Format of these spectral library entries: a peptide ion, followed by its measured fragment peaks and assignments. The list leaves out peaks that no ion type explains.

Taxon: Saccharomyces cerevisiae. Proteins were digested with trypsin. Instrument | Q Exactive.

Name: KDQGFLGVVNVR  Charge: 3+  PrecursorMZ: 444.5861
x: 120.081; rel_int: 805; annotation: imm F
x: 158.091; rel_int: 86; annotation: y1-NH3
x: 171.112; rel_int: 86; annotation: int(LG)
x: 175.118; rel_int: 696; annotation: y1
x: 186.123; rel_int: 60; annotation: int(VN-CO)
x: 214.118; rel_int: 91; annotation: int(VN)
x: 216.133; rel_int: 117; annotation: a2
x: 244.128; rel_int: 106; annotation: b2
x: 274.186; rel_int: 83; annotation: y2
x: 301.113; rel_int: 67; annotation: int(DQG)
x: 371.201; rel_int: 94; annotation: y3-NH3
x: 388.229; rel_int: 413; annotation: y3
x: 487.297; rel_int: 1000; annotation: y4
x: 558.264; rel_int: 69; annotation: b5-H2O
x: 559.254; rel_int: 75; annotation: b5-NH3
x: 576.276; rel_int: 390; annotation: b5
x: 586.366; rel_int: 141; annotation: y5
x: 643.386; rel_int: 697; annotation: y6
x: 728.371; rel_int: 74; annotation: b7-H2O
x: 746.379; rel_int: 212; annotation: b7
x: 756.468; rel_int: 62; annotation: y7
Confidence: very high

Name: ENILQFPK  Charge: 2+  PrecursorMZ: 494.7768
x: 70.066; rel_int: 565; annotation: imm P
x: 84.045; rel_int: 167; annotation: imm E-H2O
x: 84.081; rel_int: 243; annotation: imm K-NH3
x: 86.097; rel_int: 1000; annotation: imm L/I
x: 87.056; rel_int: 119; annotation: imm N
x: 101.071; rel_int: 60; annotation: imm Q
x: 102.055; rel_int: 126; annotation: a1
x: 120.081; rel_int: 171; annotation: imm F
x: 129.102; rel_int: 278; annotation: y1-H2O
x: 130.086; rel_int: 138; annotation: y1-NH3
x: 147.113; rel_int: 237; annotation: y1
x: 216.097; rel_int: 128; annotation: a2
x: 226.082; rel_int: 195; annotation: b2-H2O
x: 226.155; rel_int: 69; annotation: y2-H2O
x: 227.065; rel_int: 21; annotation: b2-NH3
x: 242.149; rel_int: 66; annotation: int(LQ)
x: 244.092; rel_int: 156; annotation: b2
x: 244.165; rel_int: 348; annotation: y2
x: 339.166; rel_int: 69; annotation: b3-H2O
x: 357.177; rel_int: 21; annotation: b3
x: 391.234; rel_int: 196; annotation: y3
x: 501.284; rel_int: 25; annotation: y4-H2O
x: 502.265; rel_int: 90; annotation: y4-NH3
x: 519.293; rel_int: 116; annotation: y4
x: 632.378; rel_int: 247; annotation: y5
x: 745.457; rel_int: 54; annotation: y6
Confidence: very high

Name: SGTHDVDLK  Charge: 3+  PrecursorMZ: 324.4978
x: 72.081; rel_int: 441; annotation: imm V
x: 74.060; rel_int: 148; annotation: y1++
x: 84.081; rel_int: 732; annotation: imm K-NH3
x: 86.097; rel_int: 1000; annotation: imm L/I
x: 88.039; rel_int: 49; annotation: imm D
x: 101.107; rel_int: 51; annotation: imm K
x: 110.071; rel_int: 270; annotation: imm H
x: 117.066; rel_int: 94; annotation: a2
x: 129.102; rel_int: 792; annotation: y1-H2O
x: 130.086; rel_int: 364; annotation: y1-NH3
x: 145.060; rel_int: 46; annotation: b2
x: 147.112; rel_int: 761; annotation: y1
x: 242.185; rel_int: 117; annotation: y2-H2O
x: 253.092; rel_int: 102; annotation: int(HD)
x: 260.195; rel_int: 616; annotation: y2
x: 296.133; rel_int: 50; annotation: int(GTH)
x: 363.692; rel_int: 61; annotation: y6++
x: 375.220; rel_int: 40; annotation: y3
x: 411.160; rel_int: 107; annotation: int(GTHD)
x: 414.217; rel_int: 33; annotation: y7++
x: 467.188; rel_int: 206; annotation: int(HDVD)
x: 474.292; rel_int: 34; annotation: y4
x: 498.190; rel_int: 39; annotation: b5
x: 589.317; rel_int: 54; annotation: y5
Confidence: very high

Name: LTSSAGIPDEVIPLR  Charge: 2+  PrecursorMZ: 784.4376
x: 187.144; rel_int: 70; annotation: a2
x: 215.138; rel_int: 117; annotation: b2
x: 242.149; rel_int: 58; annotation: int(AGI)
x: 385.255; rel_int: 155; annotation: y3
x: 499.250; rel_int: 76; annotation: b6-H2O
x: 517.259; rel_int: 43; annotation: b6
x: 726.453; rel_int: 156; annotation: y6
x: 938.528; rel_int: 1000; annotation: y8
x: 1108.642; rel_int: 279; annotation: y10
x: 1179.674; rel_int: 43; annotation: y11
x: 1353.738; rel_int: 45; annotation: y13
Confidence: very high

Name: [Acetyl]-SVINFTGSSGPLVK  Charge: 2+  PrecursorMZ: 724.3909
x: 120.081; rel_int: 985; annotation: imm F
x: 129.102; rel_int: 691; annotation: y1-H2O
x: 130.086; rel_int: 254; annotation: y1-NH3
x: 147.112; rel_int: 561; annotation: y1
x: 183.149; rel_int: 232; annotation: int(PL-CO)
x: 200.139; rel_int: 84; annotation: int(IN-CO)
x: 201.123; rel_int: 207; annotation: a2
x: 211.107; rel_int: 1000; annotation: b2-H2O
x: 211.142; rel_int: 103; annotation: int(PL)
x: 228.134; rel_int: 365; annotation: int(IN)
x: 229.117; rel_int: 661; annotation: b2
x: 246.181; rel_int: 167; annotation: y2
x: 268.165; rel_int: 87; annotation: int(GPL)
x: 314.207; rel_int: 214; annotation: a3
x: 327.202; rel_int: 222; annotation: int(VIN)
x: 342.204; rel_int: 492; annotation: b3
x: 456.250; rel_int: 135; annotation: b4
x: 456.318; rel_int: 300; annotation: y4
x: 513.339; rel_int: 221; annotation: y5
x: 600.368; rel_int: 202; annotation: y6
x: 603.310; rel_int: 216; annotation: b5
x: 687.403; rel_int: 186; annotation: y7
x: 744.424; rel_int: 685; annotation: y8
x: 845.468; rel_int: 742; annotation: y9
x: 992.534; rel_int: 479; annotation: y10
x: 1089.540; rel_int: 87; annotation: b11
x: 1106.586; rel_int: 562; annotation: y11
Confidence: very high